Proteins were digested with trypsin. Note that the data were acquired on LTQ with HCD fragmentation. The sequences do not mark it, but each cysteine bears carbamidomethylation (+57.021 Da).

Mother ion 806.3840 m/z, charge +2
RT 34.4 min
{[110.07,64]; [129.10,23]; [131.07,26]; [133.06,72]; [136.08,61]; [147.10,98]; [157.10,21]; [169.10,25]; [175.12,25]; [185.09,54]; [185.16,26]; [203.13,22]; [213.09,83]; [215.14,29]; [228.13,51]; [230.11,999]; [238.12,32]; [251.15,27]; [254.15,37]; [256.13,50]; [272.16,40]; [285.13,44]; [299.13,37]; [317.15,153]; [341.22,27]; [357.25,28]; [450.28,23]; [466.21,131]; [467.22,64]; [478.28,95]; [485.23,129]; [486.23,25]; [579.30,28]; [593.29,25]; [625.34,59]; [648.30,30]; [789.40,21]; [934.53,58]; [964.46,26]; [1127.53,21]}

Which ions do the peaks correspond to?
{"133.06": "y1 +N", "230.11": "y2 +P", "317.15": "y3 +S", "485.23": "y5 +PA", "648.30": "y6 +Y", "215.14": "b2 +IT", "272.16": "b3 +G", "964.46": "b9", "1127.53": "b10 +Y", "213.09": "y2-NH3", "299.13": "y3-H2O", "467.22": "y5-H2O", "254.15": "b3-H2O", "157.10": "internal SP-CO", "169.10": "internal PA", "185.09": "internal SP", "238.12": "internal PAS-H2O", "256.13": "internal PAS", "136.08": "Imm-Y"}

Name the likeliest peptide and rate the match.
ITGITGYEEYPASPN, 99%